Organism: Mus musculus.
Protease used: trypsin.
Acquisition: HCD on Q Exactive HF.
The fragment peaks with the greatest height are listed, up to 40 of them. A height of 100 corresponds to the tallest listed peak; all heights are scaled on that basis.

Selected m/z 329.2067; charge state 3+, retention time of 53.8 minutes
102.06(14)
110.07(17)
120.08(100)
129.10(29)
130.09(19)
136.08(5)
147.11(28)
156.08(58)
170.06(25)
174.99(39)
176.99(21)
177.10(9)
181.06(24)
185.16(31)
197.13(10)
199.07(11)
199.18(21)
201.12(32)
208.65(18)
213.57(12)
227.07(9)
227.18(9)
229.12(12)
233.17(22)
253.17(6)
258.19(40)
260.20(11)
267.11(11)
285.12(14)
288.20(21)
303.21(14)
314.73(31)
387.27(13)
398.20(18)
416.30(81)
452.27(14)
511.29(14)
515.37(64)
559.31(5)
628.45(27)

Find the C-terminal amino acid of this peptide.
Residue: lysine (K).

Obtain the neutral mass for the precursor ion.
984.598 Da, i.e. (m/z − 1.00728) × 3.

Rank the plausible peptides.
#1 EDLLVLRK	confident

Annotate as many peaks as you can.
416.30 (y3); 515.37 (y4); 258.19 (y4++); 314.73 (y5++); 129.10 (y1-H2O); 147.11 (y1); 628.45 (y5); 130.09 (y1-NH3); 208.65 (y3++); 303.21 (y2); 102.06 (a1); 227.07 (b2-H2O)

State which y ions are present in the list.
y1, y2, y3, y4 and y5.